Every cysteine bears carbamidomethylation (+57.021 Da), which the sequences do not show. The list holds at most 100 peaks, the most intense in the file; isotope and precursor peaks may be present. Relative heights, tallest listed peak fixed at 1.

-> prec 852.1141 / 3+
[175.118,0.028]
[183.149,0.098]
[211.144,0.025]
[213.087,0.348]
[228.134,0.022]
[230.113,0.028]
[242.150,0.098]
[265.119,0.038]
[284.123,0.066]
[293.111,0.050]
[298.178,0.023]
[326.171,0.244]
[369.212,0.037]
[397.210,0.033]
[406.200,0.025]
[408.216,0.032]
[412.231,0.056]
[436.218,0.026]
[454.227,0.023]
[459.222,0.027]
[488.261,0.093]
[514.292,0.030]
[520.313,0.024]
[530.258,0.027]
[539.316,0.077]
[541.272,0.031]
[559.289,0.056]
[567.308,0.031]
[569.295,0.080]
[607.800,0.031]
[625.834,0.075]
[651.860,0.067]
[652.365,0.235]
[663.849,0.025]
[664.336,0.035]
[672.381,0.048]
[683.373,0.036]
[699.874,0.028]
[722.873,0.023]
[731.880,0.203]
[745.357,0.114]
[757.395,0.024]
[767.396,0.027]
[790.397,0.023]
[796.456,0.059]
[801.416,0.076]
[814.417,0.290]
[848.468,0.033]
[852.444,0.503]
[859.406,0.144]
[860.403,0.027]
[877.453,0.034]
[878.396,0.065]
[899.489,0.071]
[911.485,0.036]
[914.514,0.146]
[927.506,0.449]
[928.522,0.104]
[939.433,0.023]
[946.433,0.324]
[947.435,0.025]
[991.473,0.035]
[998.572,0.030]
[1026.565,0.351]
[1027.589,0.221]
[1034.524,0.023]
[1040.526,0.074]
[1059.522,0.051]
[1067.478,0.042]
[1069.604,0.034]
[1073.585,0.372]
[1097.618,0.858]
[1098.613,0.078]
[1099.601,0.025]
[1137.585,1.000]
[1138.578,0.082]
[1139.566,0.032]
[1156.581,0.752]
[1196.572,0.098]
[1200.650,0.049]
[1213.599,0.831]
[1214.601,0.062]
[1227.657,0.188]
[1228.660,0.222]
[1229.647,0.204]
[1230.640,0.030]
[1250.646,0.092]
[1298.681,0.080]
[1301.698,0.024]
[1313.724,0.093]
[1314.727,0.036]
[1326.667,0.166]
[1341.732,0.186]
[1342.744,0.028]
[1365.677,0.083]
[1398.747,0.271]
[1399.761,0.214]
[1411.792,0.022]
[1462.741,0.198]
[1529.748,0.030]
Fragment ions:
y3	412.231
y4	541.272
y6	745.357
y7	859.406
y8	946.433
y9	1059.522
y9²⁺	530.258
y10	1156.581
y11	1213.599
y12	1326.667
y12²⁺	663.849
b6	757.395
b7	814.417
b8	927.506
b9	1026.565
b10	1097.618
b11	1228.660
b12	1341.732
b13	1398.747
b13²⁺	699.874
b16²⁺	848.468
y10-NH3	1139.566
y11-NH3	1196.572
a9	998.572
a11	1200.650
PL-CO internal	183.149
PL internal	211.144
LQ internal	242.150
PLS internal	298.178
y7+i	860.403
y8+i	947.435
b10+i	1098.613
y11+i	1214.601
b12+i	1342.744
b13+i	1399.761
Likeliest peptide: DRPFLQGLVAMLGPLSNGFEHQK (very high)
PTMs: none
Precursor mass error: +1.7 ppm
Bonds covered: 14 of 22
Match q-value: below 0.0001
Observed mass: 2553.320 Da
Order not fixed by the main ion series: D1-Q6, G18-F19, H21-K23

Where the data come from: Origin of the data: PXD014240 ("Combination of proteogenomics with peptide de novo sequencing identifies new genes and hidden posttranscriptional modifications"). Organism(s): Sordaria macrospora. The sample: strain: R19027 (wild type); genotype: wild type; genome: PRJNA391581; material: mycelium; time: 7 days; medium: BMM liquid medium; method: trypsin digestion, pH 8. Digestion protease: trypsin.